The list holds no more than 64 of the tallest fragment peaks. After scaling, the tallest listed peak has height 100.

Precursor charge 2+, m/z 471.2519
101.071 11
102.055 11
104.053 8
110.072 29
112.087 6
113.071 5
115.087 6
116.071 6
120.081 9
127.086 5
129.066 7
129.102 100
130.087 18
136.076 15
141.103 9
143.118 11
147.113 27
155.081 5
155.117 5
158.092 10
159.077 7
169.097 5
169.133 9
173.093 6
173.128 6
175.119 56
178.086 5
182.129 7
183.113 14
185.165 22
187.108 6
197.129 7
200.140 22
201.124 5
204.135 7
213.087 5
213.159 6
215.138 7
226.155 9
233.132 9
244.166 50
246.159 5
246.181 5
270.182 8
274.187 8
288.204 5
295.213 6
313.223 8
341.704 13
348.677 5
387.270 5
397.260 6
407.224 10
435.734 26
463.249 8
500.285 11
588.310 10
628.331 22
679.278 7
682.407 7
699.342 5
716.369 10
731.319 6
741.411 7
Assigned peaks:
175.119,y1+
110.072,H immonium
435.734,y7++
341.704,y5++
101.071,a2+
158.092,y1-NH3+
407.224,y6++
104.053,M immonium
274.187,y2+
682.407,y5+
129.066,b2+
112.087,R-NH3 immonium
387.270,y3+
What it could be: {"AGMTH(cam)IVR": 0.70, "anything else": 0.30}
Observed mass: 940.489 Da

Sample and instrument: Derived from Arabidopsis thaliana. enzyme=trypsin. The peptides were measured on Q Exactive HF-X.